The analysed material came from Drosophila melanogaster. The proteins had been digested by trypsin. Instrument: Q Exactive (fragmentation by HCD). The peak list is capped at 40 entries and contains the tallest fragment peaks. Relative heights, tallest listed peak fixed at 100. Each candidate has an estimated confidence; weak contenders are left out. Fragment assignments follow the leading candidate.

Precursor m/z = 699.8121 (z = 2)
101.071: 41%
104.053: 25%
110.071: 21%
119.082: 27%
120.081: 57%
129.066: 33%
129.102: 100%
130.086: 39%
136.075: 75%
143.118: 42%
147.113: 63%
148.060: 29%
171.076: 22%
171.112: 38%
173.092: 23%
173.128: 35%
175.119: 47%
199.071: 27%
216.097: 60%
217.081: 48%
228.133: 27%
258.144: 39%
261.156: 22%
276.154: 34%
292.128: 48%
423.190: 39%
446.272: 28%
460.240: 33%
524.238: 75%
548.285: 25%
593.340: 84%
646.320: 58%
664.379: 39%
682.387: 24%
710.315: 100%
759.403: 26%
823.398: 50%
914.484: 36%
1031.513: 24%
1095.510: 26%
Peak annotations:
147.11	y1 +K
276.15	y2 +E
423.19	y3 +M[Oxidation]
524.24	y4 +T
710.32	y5 +W
823.40	y6 +I
1095.51	y9 +GSQ
217.08	b2 +TN[Deamidated]
129.10	y1-H2O
130.09	y1-NH3
258.14	y2-H2O
460.24	y4-CH4SO
646.32	y5-CH4SO
759.40	y6-CH4SO
1031.51	y9-CH4SO
199.07	b2-H2O
101.07	Imm-Q
104.05	Imm-M
Suggested sequence: TN[Deamidated]SGSQIWTM[Oxidation]EK
Match probability: 0.98
Other possibilities: none
Modifications: deamidation on N2 and oxidation on M10
Molecular formula: C58H91N15O23S
Calculated mass: 1397.6133 Da
Bond coverage: 8 of 11
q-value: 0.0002
Neutral mass: 1397.610 Da